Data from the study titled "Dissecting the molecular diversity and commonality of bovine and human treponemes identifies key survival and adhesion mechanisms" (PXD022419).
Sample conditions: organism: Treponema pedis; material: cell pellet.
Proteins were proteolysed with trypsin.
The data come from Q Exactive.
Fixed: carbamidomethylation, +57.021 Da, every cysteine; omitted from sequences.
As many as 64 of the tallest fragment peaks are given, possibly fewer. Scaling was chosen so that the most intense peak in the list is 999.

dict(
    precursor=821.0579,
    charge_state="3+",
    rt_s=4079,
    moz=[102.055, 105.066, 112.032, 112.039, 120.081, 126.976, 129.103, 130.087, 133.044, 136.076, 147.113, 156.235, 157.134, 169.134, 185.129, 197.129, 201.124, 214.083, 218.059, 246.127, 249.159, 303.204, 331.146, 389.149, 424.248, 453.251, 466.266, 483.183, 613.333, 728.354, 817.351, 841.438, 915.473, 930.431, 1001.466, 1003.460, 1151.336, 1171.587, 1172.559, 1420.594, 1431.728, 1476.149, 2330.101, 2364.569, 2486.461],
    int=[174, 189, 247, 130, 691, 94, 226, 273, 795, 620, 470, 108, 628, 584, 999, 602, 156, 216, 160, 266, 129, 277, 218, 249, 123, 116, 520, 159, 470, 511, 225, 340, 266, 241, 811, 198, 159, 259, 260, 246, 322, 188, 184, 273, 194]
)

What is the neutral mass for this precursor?
Neutral mass: 2460.152 Da; formula: (m/z − 1.00728) × 3.

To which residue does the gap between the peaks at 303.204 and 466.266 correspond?
A residue mass of 163.063, that of tyrosine (Y), matches the observed gap of 163.062.

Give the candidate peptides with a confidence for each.
ALASQGCEILSCGLCLDFYGVK
Probability: 0.99

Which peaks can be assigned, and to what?
185.129 b2
1001.466 y8
133.044 Imm-C(cam)
120.081 Imm-F
157.134 a2
136.076 Imm-Y
466.266 y4
728.354 y6
147.113 y1
613.333 y5
841.438 y7
303.204 y3
130.087 y1-17
1171.587 y10
389.149 int. CLD
930.431 b9
129.103 y1-18
817.351 b8
331.146 int. CGL
102.055 Imm-E
218.059 int. GC
201.124 int. LS
453.251 b5-18

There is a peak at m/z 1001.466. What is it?
The signal at m/z 1001.466 corresponds to y8, namely the last 8 residues (CLDFYGVK), charge 1+.

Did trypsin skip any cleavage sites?
Missed cleavages: none.

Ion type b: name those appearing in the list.
b2, b8 and b9.

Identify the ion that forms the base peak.
m/z 185.129 is b2: the first 2 residues (AL), charge 1+.